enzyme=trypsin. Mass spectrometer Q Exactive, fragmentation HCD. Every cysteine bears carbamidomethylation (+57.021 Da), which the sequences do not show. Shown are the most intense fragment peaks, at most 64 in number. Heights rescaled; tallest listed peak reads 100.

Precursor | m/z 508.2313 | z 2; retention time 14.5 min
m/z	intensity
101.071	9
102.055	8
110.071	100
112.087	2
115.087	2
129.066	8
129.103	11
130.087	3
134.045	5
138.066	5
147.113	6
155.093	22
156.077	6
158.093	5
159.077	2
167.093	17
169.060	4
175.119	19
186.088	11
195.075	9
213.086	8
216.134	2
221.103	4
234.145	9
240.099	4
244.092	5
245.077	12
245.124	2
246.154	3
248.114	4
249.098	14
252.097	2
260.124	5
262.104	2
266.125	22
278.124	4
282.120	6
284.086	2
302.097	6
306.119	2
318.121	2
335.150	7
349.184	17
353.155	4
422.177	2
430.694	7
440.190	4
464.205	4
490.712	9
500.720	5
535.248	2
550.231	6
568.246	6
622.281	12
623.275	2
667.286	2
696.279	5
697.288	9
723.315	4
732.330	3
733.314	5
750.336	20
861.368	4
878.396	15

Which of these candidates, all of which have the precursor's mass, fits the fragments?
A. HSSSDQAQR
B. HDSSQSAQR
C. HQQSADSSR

C; HQQSADSSR. Per candidate, the matched b and y ions number 2 for A, 2 for B and 8 for C.

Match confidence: very high
Interpreted peaks:
imm(Q): 101.071
imm(H): 110.071
imm(R-NH3): 112.087
y1-NH3: 158.093
int(SA): 159.077
y1: 175.119
y2-NH3: 245.124
b2-H2O: 248.114
b2-NH3: 249.098
b2: 266.125
y3: 349.184
y8-H2O^2: 430.694
y5: 535.248
y6: 622.281
b6: 667.286
y7-H2O: 732.330
y7-NH3: 733.314
y7: 750.336
y8-NH3: 861.368
y8: 878.396